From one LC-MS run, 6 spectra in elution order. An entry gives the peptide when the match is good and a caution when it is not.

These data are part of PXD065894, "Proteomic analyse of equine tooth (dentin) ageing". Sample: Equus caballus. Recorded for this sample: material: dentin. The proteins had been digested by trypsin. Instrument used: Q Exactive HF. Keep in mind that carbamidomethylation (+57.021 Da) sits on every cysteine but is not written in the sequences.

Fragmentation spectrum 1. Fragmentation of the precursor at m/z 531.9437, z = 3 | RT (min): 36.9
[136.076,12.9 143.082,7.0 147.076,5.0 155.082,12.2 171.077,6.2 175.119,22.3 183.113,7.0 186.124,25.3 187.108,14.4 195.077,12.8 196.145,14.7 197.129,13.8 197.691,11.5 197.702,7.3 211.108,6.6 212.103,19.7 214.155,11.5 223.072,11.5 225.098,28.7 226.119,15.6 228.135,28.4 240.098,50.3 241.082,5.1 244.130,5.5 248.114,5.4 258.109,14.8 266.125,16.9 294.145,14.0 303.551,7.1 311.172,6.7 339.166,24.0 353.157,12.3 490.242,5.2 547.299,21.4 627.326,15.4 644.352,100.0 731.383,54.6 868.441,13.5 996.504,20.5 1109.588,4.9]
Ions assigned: y1 (175.119), internal HS (225.098), internal PQ (226.119), internal QV (228.135), b2-H2O (240.098), b2-NH3 (241.082), b2 (258.109), internal GAH (266.125), b3-H2O (339.166), internal GAHS (353.157), y9-NH3 2+ (490.242), y4 (547.299), y5-NH3 (627.326), y5 (644.352), y6 (731.383), y7 (868.441), y9 (996.504), y10 (1109.588)
Top candidate: EQVQIGAHSPPQFR
Estimated confidence: almost certain
Other contenders: none in contention
Chemical formula: C70H108N22O21 | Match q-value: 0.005 | Source protein: Phosphate regulating endopeptidase X-linked (PHEX, F6ZQA0) | Species: Equus caballus

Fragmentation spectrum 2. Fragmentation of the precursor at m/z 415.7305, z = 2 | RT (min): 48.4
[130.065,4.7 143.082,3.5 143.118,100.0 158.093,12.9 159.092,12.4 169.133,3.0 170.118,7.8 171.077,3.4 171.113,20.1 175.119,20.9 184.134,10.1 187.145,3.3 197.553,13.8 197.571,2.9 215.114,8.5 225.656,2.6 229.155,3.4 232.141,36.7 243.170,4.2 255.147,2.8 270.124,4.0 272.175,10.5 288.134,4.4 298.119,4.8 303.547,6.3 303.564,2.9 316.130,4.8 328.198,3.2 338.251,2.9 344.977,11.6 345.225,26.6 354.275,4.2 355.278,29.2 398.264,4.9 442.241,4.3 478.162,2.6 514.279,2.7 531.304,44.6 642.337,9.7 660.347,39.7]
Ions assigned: a2 (143.118), y1-NH3 (158.093), Imm-W (159.092), b2 (171.113), y1 (175.119), y2-NH3 (215.114), y2 (232.141), internal EW-CO (288.134), internal EW-H2O (298.119), internal EW (316.130), y3-NH3 (328.198), y3 (345.225), y4-NH3 (514.279), y4 (531.304), y5-H2O (642.337), y5 (660.347)
Top candidate: GLEWIGR
Estimated confidence: highly likely
Other contenders: none in contention
Chemical formula: C38H59N11O10 | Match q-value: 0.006

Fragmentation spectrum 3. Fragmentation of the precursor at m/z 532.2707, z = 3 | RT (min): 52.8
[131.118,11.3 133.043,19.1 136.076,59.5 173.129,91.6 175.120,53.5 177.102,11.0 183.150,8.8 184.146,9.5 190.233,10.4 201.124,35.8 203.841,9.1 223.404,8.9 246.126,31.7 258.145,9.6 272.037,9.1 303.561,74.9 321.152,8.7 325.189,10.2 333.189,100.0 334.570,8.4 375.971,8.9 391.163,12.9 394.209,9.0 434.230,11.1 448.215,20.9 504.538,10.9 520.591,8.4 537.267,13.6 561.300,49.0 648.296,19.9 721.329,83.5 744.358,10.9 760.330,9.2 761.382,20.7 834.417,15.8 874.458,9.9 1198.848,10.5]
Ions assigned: Imm-C(cam) (133.043), y1 (175.120), b2 (258.145), y3 (333.189), internal DFQ (391.163), y4 (448.215), y5 (561.300), b5 (648.296), y6 (721.329), b6-NH3 (744.358), b6 (761.382), y7 (834.417), b7 (874.458)
Top candidate: KEDFQLLCLDGTR
Estimated confidence: almost certain
Other contenders: none in contention
Chemical formula: C68H111N19O23S | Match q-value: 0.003 | Source protein: Transferrin (TF, F6PKE1) | Species: Equus caballus

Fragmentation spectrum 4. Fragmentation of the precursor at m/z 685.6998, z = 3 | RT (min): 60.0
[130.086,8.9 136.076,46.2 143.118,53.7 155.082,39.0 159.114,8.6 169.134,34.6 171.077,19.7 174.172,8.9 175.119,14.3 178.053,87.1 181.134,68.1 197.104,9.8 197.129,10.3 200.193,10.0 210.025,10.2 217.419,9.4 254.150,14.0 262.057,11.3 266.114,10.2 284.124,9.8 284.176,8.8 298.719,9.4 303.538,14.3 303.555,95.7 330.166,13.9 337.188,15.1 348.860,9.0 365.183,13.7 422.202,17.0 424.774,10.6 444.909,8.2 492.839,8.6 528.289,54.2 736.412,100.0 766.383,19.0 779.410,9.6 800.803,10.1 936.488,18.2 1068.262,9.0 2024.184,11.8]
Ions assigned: none made
Top candidate: unidentified

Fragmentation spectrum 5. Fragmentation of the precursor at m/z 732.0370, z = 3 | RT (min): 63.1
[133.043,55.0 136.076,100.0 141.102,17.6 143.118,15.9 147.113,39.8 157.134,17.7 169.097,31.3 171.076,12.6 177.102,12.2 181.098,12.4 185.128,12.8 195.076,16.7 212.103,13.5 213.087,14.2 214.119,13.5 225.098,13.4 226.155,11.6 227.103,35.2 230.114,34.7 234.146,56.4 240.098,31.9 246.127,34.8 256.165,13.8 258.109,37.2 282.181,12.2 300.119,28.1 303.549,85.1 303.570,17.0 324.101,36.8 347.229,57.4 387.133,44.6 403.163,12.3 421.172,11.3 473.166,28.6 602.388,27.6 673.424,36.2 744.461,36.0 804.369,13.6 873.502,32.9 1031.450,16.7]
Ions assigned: Imm-C(cam) (133.043), Imm-Y (136.076), y1 (147.113), internal AI-CO (157.134), internal AI (185.128), internal AAA (214.119), internal KP (226.155), internal PE (227.103), a2 (230.114), y2 (234.146), b2-H2O (240.098), internal AAI (256.165), b2 (258.109), internal YC (324.101), y3 (347.229), internal PEC (387.133), b3-H2O (403.163), b3 (421.172), y6 (602.388), y7 (673.424), y8 (744.461), b6-H2O (804.369), y9 (873.502), b8-NH3 (1031.450)
Top candidate: QEYCLKPECIEAAAAILSK
Estimated confidence: almost certain
Other contenders: none in contention
Chemical formula: C95H156N24O31S2 | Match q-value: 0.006 | Source protein: Phosphate regulating endopeptidase X-linked (PHEX, F6ZQA0) | Species: Equus caballus

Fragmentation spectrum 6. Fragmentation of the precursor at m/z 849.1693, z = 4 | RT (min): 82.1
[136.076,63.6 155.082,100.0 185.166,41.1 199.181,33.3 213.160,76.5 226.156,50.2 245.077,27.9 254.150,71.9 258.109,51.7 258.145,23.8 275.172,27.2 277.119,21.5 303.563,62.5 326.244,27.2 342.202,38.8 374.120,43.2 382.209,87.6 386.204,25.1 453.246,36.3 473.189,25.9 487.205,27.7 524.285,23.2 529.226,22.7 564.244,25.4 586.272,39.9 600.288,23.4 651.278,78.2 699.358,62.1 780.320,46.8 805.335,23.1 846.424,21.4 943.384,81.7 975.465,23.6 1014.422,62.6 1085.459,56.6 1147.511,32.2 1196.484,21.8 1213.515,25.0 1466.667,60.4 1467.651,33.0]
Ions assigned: Imm-Y (136.076), internal PG (155.082), internal LV-CO (185.166), a2 (199.181), internal LV (213.160), internal DE (245.077), internal VPG (254.150), internal QE (258.109), y2-NH3 (258.145), y2 (275.172), internal FE (277.119), internal LVI (326.244), b3 (342.202), internal DEE (374.120), internal PGVQ (382.209), y3-H2O (386.204), internal PGVQA (453.246), internal DEEV (473.189), internal LDEE (487.205), internal PGVQAA (524.285), y4 (564.244), b5 (600.288), y5 (651.278), b6 (699.358), y6 (780.320), b7 (846.424), y7 (943.384), b8 (975.465), y8 (1014.422), y9 (1085.459), b10 (1147.511), y10-NH3 (1196.484), y10 (1213.515), y13 (1466.667)
Top candidate: ILDEEVFEGDVQELVIVPGVQAAYESCEQK
Estimated confidence: almost certain
Other contenders: none in contention
Chemical formula: C149H233N35O53S | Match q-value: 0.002 | Source protein: Collagen alpha-2(XI) chain (COL11A2, A0A9L0SVZ6) | Species: Equus caballus